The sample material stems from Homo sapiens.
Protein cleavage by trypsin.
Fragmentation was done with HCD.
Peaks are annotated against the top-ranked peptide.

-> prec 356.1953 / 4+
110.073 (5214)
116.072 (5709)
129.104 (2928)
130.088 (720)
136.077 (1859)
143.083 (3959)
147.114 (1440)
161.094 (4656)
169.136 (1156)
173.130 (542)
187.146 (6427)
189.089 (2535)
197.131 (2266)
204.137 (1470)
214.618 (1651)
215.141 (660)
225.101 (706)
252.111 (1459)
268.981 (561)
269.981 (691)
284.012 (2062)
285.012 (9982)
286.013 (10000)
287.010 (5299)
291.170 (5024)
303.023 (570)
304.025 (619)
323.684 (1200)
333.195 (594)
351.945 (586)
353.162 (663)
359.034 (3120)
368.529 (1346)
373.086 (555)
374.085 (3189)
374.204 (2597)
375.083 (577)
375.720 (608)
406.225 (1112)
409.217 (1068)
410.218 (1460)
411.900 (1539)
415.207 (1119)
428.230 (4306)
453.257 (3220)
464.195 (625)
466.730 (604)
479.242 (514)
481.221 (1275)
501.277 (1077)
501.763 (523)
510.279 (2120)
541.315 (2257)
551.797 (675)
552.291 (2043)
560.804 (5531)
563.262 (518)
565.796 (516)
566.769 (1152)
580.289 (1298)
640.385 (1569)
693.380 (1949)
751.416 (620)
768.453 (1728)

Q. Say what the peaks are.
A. 110.07 = imm. H, 129.10 = y1-H2O, 130.09 = y1-NH3, 147.11 = y1, 161.09 = a2, 189.09 = b2, 204.14 = y2, 214.62 = y4++, 291.17 = y3, 353.16 = int(TNH), 374.20 = y10+++, 375.72 = y7-H2O++, 410.22 = y4-H2O, 411.90 = y11+++, 428.23 = y4, 453.26 = y8++, 479.24 = int(NHQV), 481.22 = int(TNHQ), 501.28 = y9-H2O++, 501.76 = y9-NH3++, 510.28 = y9++, 541.32 = y5, 551.80 = y10-H2O++, 552.29 = y10-NH3++, 560.80 = y10++, 640.39 = y6, 751.42 = y7-NH3

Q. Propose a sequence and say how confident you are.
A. {"STLTNHQVIHSGK": 0.99}

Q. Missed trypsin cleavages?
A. It has none.